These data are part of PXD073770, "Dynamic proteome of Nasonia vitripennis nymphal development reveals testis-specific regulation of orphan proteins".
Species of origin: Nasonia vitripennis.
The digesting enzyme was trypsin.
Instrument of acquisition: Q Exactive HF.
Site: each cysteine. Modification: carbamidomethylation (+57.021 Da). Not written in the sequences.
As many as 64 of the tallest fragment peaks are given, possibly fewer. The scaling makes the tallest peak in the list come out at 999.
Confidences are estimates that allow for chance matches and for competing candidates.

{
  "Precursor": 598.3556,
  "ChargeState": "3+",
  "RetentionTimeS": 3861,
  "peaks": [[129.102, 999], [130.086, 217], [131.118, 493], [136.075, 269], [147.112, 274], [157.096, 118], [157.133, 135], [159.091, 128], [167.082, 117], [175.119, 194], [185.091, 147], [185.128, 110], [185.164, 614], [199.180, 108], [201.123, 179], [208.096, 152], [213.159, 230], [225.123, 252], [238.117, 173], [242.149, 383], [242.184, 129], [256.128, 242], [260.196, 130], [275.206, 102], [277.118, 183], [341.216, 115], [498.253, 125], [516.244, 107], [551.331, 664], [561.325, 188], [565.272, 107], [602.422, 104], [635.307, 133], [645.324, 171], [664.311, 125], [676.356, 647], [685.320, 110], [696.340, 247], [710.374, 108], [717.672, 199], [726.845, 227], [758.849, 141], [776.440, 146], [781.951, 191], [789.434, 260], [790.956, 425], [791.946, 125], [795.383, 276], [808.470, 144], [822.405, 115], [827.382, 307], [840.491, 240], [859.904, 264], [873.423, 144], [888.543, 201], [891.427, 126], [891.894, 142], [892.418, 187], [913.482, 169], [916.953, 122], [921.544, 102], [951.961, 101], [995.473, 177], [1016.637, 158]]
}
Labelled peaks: no assignments
Proposed sequence: no reliable match